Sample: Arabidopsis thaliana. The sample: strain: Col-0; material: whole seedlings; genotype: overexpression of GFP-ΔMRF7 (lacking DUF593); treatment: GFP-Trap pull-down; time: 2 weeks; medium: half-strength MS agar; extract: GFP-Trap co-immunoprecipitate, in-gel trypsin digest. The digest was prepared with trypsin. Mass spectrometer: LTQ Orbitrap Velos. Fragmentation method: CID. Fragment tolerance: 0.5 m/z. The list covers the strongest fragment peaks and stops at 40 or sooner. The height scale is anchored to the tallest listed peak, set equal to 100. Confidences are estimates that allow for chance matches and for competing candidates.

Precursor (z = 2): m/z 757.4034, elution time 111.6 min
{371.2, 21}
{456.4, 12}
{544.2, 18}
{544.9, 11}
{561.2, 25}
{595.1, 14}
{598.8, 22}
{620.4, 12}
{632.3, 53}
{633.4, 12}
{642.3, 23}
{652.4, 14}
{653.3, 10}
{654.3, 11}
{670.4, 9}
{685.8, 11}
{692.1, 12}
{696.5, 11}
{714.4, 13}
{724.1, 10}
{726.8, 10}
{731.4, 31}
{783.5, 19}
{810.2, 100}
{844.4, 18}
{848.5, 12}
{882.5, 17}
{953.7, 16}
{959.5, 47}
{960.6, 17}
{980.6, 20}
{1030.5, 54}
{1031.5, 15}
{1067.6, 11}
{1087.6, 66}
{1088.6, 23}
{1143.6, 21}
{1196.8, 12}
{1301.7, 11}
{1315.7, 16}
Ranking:
- VVD[Carbamidomethyl]LADIVANNWK [85%]
- [Carbamidomethyl]-VVDLADIVANNWK [5%]
These differ only in where the modification sits.
PTMs: carbamidomethylation on D3 | Molecular formula: C68H108N18O21 | Calculated mass: 1512.7936 Da | Cleavages seen: 9 of 12 | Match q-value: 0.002 | Measured neutral mass: 1512.792 Da | Order taken from the database: N11-K13
Assigned peaks for the first candidate: {"371.2": "b3", "544.2": "y4-NH3", "561.2": "y4", "632.3": "y5", "633.4": "y5 13C", "652.4": "b6-H2O", "670.4": "b6", "714.4": "y6-NH3", "731.4": "y6", "783.5": "b7", "844.4": "y7", "882.5": "b8", "953.7": "b9", "959.5": "y8", "960.6": "y8 13C", "1030.5": "y9", "1031.5": "y9 13C", "1067.6": "b10", "1143.6": "y10", "1315.7": "y11"}